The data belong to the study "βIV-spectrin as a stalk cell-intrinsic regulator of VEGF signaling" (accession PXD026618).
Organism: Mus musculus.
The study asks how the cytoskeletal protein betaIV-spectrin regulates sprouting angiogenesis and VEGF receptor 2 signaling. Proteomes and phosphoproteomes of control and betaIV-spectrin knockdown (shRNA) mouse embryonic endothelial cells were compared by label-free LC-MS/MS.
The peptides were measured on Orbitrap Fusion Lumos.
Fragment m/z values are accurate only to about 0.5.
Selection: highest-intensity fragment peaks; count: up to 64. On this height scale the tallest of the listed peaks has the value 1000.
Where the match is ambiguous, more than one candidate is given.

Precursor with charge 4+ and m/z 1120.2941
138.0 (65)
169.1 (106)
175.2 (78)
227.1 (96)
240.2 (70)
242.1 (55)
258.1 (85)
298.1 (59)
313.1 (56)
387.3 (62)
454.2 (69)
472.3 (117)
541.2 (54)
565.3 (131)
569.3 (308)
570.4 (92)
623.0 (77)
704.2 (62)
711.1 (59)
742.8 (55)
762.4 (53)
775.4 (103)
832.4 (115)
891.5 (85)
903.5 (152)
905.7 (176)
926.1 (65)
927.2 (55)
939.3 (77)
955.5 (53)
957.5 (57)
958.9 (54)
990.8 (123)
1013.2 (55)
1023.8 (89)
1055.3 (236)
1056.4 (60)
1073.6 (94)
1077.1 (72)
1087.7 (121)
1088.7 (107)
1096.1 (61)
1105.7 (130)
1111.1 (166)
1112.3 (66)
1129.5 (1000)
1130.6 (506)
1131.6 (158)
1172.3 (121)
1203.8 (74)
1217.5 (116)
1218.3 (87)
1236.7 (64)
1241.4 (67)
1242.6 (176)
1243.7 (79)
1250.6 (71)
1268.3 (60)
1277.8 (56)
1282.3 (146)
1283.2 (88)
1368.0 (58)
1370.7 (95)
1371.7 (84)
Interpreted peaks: nothing assigned
Candidate: no reliable match
Observed mass: 4477.147 Da